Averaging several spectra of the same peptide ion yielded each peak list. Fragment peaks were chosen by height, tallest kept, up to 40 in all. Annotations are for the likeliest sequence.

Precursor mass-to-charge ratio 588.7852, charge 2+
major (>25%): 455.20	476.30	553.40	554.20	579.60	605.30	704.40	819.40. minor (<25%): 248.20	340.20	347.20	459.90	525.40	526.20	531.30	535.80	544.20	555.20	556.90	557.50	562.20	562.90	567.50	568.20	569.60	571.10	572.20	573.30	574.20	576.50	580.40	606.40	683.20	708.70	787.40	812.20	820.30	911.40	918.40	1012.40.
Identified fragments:
248.20  y2
347.20  y3
476.30  y4
605.30  y5
704.40  y6
819.40  y7
918.40  y8
459.90  y8(2+)
572.20  b5
340.20  b3-H2O
455.20  b4-H2O
554.20  b5-H2O
683.20  b6-H2O
812.20  b7-H2O
911.40  b8-H2O
1012.40  b9-H2O
544.20  a5
579.60  precursor-H2O(2+)
555.20  b5-H2O iso1
606.40  y5 iso1
820.30  y7 iso1
Peptide call: EEVDVEEVTK - high
Modifications: none
Theoretical neutral mass: 1175.5558 Da
Matched intensity: 68%
Cleavages seen: 7 of 9
Source protein: Uncharacterized protein C16H5.12c (SPBC16H5.12c, O42947)
Protein positions: 527-536
Species: Schizosaccharomyces pombe
Order not shown by the fragments: T9-K10

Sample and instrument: Sample organism: Schizosaccharomyces pombe. Fragmentation mode: CID. Low-resolution MS/MS; allow 0.5 m/z on fragment masses.